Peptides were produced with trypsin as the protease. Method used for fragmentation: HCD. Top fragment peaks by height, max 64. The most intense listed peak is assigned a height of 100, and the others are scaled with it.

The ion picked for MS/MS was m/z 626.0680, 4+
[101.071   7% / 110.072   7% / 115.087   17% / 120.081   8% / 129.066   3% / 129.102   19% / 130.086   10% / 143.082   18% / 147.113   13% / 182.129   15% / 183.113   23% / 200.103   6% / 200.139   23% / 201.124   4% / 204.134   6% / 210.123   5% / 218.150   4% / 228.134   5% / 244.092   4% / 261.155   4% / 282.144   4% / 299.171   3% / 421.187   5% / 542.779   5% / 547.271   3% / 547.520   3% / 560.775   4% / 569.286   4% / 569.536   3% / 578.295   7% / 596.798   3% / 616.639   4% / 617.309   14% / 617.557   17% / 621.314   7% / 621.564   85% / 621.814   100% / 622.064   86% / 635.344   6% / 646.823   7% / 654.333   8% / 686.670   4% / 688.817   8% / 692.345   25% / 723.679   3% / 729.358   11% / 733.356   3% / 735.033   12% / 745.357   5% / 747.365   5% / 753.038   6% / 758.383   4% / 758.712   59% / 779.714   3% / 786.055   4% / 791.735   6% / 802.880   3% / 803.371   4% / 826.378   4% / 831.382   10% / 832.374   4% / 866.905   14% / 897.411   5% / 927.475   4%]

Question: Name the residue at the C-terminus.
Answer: Lysine, symbol K.

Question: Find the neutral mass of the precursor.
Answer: First m/z − 1.00728, then × 4: 2500.243 Da.

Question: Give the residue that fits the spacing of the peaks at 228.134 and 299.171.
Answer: Delta = 71.037; match: alanine (A) (residue mass 71.037).

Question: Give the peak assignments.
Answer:
101.071 → a1
110.072 → immonium H
120.081 → immonium F
129.066 → internal AG
129.102 → y1-H2O
130.086 → y1-NH3
147.113 → y1
200.103 → internal AQ
200.139 → a2
204.134 → y2
210.123 → b2-H2O
228.134 → b2
261.155 → y3
282.144 → b3-NH3
299.171 → b3
421.187 → y4
569.286 → y20^4
569.536 → y20^4+i
578.295 → y15^3
596.798 → b10-NH3^2
616.639 → y16^3
621.564 → prec-H2O^4
621.814 → prec-NH3^4
622.064 → prec-NH3^4+i
646.823 → y12^2
654.333 → y17^3
692.345 → y18^3
735.033 → y19^3
758.712 → y20^3
791.735 → y21^3

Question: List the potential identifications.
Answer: QVAQNLDRFHTFPRLAGEC(cam)GGK 0.99